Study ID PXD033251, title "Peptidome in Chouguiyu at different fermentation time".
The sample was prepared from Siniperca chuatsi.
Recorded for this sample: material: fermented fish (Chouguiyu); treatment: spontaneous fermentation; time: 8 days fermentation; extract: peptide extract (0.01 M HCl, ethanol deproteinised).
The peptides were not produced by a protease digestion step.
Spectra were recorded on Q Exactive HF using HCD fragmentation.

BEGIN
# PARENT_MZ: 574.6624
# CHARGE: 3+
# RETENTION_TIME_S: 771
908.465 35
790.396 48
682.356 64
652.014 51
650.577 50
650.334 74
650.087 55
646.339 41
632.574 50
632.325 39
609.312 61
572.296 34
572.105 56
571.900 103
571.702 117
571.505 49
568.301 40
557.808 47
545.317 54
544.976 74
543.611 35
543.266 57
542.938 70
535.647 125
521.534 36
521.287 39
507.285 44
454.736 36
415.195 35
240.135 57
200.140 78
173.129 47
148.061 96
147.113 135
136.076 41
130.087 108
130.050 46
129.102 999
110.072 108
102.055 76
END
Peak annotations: -
Best match: none found
Precursor neutral mass: 1720.965 Da